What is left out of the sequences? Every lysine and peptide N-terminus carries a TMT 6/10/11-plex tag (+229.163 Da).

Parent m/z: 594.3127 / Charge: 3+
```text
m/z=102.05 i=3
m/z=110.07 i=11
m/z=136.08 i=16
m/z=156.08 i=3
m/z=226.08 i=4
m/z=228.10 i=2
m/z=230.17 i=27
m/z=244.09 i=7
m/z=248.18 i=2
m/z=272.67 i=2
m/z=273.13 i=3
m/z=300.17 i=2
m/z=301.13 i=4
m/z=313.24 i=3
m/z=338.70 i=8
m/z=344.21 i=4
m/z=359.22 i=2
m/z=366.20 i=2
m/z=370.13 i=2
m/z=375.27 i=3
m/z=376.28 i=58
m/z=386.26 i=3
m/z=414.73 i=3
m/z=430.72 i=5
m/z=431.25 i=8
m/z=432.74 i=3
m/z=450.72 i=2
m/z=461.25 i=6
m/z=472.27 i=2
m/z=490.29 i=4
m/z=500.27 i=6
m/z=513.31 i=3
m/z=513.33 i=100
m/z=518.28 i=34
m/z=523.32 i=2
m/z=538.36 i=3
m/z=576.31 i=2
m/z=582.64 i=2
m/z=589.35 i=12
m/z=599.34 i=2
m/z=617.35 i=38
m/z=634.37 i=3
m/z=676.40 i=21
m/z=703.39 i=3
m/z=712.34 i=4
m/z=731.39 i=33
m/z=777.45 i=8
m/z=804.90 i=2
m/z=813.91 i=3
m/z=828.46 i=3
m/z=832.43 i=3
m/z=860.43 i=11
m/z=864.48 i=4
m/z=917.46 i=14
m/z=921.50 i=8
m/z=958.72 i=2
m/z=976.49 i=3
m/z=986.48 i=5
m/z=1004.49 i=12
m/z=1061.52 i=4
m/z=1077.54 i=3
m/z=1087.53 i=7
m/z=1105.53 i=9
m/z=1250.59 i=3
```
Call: NSSVNEGSTYHK
Confidence: 0.99
Molecular formula: C70[13C]8H123N19[15N]2O26 | Calculated monoisotopic mass: 1779.9157 Da | Error: +0.3 ppm | Cleavages seen: 11 of 11 | Protein: Protein phosphatase 1 regulatory subunit (PPP1R12A, A0A8P0T912) | Location: 578-589 | Residues whose order the peaks leave open: none
Identified fragments:
* 376.28 = y1
* 513.33 = y2
* 676.40 = y3
* 338.70 = y3 2+
* 777.45 = y4
* 864.48 = y5
* 432.74 = y5 2+
* 921.50 = y6
* 461.25 = y6 2+
* 344.21 = b1
* 431.25 = b2
* 518.28 = b3
* 617.35 = b4
* 731.39 = b5
* 860.43 = b6
* 917.46 = b7
* 1004.49 = b8
* 1105.53 = b9
* 500.27 = b3-H2O
* 599.34 = b4-H2O
* 986.48 = b8-H2O
* 1087.53 = b9-H2O
* 1250.59 = b10-H2O
* 490.29 = a3
* 589.35 = a4
* 703.39 = a5
* 832.43 = a6
* 976.49 = a8
* 1077.54 = a9
* 226.08 = internal-NE-H2O
* 244.09 = internal-NE
* 273.13 = internal-YH-CO
* 301.13 = internal-YH
* 102.05 = imm. E
* 110.07 = imm. H
* 136.08 = imm. Y
* 230.17 = tag ion

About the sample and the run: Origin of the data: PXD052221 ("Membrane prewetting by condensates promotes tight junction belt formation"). The sample under study is from Canis lupus familiaris. Sample conditions: strain: MDCK-II. Proteins were subjected to digestion with trypsin. Instrument for these spectra: Orbitrap Fusion Lumos.